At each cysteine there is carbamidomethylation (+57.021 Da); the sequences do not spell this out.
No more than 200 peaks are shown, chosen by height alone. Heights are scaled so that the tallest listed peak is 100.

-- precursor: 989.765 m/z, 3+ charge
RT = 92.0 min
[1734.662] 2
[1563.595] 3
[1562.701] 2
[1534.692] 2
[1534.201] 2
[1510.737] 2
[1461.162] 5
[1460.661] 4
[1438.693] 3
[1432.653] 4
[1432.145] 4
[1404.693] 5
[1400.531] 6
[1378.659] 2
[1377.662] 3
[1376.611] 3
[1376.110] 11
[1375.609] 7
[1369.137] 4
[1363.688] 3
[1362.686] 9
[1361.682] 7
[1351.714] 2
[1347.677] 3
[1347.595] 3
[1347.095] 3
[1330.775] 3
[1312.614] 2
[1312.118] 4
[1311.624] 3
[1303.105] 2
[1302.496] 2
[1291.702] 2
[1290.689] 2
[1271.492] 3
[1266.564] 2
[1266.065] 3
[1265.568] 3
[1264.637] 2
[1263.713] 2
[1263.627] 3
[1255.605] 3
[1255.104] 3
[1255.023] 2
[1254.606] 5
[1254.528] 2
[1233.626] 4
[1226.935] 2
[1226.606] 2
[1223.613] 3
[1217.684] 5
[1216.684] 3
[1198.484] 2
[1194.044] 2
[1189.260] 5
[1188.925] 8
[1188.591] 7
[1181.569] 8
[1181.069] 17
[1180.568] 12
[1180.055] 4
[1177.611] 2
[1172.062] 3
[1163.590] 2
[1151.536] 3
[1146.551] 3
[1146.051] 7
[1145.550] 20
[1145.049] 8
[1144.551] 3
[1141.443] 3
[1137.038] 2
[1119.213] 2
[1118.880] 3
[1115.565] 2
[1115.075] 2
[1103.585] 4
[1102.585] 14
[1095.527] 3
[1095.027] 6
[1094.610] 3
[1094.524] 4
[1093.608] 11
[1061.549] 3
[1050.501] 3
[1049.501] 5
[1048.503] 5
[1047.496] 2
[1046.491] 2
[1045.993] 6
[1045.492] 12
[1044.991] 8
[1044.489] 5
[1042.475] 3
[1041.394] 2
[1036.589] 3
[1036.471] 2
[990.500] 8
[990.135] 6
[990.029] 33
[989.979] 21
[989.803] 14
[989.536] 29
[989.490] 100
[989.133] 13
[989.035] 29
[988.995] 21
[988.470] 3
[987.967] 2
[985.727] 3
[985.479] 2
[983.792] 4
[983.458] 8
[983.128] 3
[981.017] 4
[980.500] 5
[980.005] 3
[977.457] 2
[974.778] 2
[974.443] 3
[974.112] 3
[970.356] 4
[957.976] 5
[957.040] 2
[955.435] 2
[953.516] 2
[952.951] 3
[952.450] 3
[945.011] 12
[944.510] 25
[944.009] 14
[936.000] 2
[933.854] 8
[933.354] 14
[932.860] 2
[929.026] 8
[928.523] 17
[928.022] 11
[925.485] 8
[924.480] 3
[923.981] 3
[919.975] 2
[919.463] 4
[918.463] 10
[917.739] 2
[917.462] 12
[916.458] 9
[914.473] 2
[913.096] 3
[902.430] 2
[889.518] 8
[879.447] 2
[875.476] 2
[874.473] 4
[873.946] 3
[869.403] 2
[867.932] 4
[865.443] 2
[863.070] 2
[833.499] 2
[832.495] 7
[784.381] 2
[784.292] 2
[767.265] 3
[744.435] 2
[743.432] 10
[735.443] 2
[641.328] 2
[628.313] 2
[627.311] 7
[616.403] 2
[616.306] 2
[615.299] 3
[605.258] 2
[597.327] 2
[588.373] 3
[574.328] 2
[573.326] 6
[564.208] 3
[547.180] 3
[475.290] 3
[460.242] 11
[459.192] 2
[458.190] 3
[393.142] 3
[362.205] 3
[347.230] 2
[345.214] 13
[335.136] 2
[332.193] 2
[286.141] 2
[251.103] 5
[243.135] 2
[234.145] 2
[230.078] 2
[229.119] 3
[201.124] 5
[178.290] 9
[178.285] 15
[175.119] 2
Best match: GGDGNYGYN(deam)AATEEYGNMIDMGILDPTK (prob. 95%)
Modified residues: deamidation on N9
Elemental formula: C126H187N31O48S2
Monoisotopic mass: 2966.2586 Da
Share of listed intensity explained: 11%
Bond coverage: 16 of 27
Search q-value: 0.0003
Protein match: Chaperonin GroEL (groEL, P0A6F7)
Protein positions: 471-498
Taxon: Escherichia coli
Residues the ladder does not order: G1-D3, G4-Y6, G7-Y8, N9-A10, T12-E13, I19-D20, G22-I23, P26-K28
Annotated peaks:
- b3+, 230.08
- y3+, 345.21
- y4+, 460.24
- b6-NH3+, 547.18
- b6+, 564.21
- y5+, 573.33
- y5+ iso1, 574.33
- y7+, 743.43
- y7+ iso1, 744.44
- b8-NH3+, 767.27
- b8+, 784.29
- y14++, 784.38
- y8+, 874.47
- y8+ iso1, 875.48
- y17-NH3++, 955.44
- b10+, 970.36
- b11+, 1041.39
- y10+, 1102.59
- y10+ iso1, 1103.59
- y11+, 1233.63
- b13+, 1271.49
- y12+, 1347.68
- b14+, 1400.53
- y13+, 1404.69
- b15+, 1563.60
- b17+, 1734.66

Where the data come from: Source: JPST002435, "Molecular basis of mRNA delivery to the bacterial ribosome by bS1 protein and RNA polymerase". Species: Escherichia coli. Recorded for this sample: fraction: peptide SEC fraction 8. The proteins were cleaved with trypsin. MS instrument: Orbitrap Fusion Lumos | fragmentation: HCD.